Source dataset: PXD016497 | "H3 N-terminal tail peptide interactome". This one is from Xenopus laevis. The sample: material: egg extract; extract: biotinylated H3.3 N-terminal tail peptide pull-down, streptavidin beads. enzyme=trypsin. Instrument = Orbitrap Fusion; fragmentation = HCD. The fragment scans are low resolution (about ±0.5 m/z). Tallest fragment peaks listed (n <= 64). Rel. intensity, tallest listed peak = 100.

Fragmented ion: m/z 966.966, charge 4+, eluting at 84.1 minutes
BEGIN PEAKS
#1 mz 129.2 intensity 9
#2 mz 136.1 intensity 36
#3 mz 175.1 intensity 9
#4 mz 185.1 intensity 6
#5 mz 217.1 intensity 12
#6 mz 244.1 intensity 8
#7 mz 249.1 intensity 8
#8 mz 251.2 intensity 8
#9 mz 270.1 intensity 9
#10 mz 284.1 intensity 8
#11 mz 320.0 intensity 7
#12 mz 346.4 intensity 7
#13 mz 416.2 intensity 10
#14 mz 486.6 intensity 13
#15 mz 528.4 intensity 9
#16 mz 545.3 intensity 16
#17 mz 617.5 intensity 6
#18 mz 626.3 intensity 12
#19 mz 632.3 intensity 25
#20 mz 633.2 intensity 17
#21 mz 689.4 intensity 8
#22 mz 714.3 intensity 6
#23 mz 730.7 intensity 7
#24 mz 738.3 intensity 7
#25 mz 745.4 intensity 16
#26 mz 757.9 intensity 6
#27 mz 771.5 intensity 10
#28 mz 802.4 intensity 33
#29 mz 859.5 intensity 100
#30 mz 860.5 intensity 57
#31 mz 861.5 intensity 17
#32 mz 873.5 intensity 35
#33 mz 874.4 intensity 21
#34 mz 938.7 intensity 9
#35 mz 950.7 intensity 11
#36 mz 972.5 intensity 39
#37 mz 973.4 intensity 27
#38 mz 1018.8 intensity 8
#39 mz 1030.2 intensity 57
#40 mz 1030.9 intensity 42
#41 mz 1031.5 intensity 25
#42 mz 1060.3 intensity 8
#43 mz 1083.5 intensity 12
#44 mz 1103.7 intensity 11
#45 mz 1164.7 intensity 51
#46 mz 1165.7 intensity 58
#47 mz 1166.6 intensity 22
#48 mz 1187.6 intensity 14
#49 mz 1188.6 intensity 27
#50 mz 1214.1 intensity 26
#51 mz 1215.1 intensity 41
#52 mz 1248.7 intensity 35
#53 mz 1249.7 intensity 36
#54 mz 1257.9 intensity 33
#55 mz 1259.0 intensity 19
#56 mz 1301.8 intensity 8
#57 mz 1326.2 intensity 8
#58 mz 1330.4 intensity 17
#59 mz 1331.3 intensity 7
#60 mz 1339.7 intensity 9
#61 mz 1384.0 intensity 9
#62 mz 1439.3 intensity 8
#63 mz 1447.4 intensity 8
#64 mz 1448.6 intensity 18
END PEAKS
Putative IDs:
  YLPREVDPLVYNMSHEDPGDVSYSEIGGLSEQIR (very high, 99%)
Mods: none | Elemental formula: C169H258N44O58S | Calculated monoisotopic mass: 3863.8312 Da | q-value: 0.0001 | Measured neutral mass: 3863.835 Da | Order taken from the database: Y1-D7, V10-D17, P18-G19, D20-V21, S24-E25, Q32-I33
Peak identities: y1 at 175.1, y3 at 416.2, y4 at 545.3, y5 at 632.3, y6 at 745.4, y7 at 802.4, y8 at 859.5, y9 at 972.5, y11 at 1188.6, y26^2 at 1448.6, b7 at 873.5, b9 at 1083.5, b17^2 at 1030.2, b19^3 at 738.3, b21^2 at 1214.1, b22^2 at 1257.9, b25^2 at 1447.4, y26-18^2 at 1439.3, b22-18^2 at 1248.7, a2 at 249.1, b20^2 or y31^3 at 1164.7, Imm-Y at 136.1, y8 13C at 860.5, b7 13C at 874.4, y9 13C at 973.4